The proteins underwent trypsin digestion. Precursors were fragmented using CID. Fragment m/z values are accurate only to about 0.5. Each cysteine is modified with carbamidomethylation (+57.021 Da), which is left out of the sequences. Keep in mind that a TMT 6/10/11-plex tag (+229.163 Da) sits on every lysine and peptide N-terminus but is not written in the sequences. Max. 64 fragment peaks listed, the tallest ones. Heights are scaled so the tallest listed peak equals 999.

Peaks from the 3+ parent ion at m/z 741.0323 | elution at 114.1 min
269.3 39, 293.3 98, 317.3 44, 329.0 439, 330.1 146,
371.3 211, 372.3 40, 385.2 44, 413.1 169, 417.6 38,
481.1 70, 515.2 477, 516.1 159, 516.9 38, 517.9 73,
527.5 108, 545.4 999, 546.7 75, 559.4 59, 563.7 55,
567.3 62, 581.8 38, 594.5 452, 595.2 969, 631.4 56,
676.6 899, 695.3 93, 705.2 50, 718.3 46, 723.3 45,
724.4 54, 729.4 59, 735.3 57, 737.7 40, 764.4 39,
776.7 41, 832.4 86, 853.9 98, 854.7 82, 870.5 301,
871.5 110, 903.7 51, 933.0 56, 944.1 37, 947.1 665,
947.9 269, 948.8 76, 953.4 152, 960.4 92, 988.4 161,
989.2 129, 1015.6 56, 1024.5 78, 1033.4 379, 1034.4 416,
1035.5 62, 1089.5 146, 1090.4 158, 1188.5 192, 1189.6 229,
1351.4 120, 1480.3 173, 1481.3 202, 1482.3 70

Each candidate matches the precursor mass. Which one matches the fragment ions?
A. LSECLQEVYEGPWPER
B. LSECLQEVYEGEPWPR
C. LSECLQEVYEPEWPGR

Choice C, LSECLQEVYEPEWPGR. Looking at matched b and y ions, we get 14 for A, 14 for B and 16 for C.

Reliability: 99%
Peak annotations: 329.0 (y3+), 515.2 (y4+), 371.3 (y6++), 870.5 (y7+), 1033.4 (y8+), 631.4 (y10++), 695.3 (y11++), 559.4 (b3+), 832.4 (b5+), 960.4 (b6+), 1089.5 (b7+), 545.4 (b7++), 1188.5 (b8+), 595.2 (b8++), 1351.4 (b9+), 676.6 (b9++), 853.9 (b12++), 947.1 (b13++), 723.3 (y6-H2O+), 516.1 (y4+ M+1), 871.5 (y7+ M+1)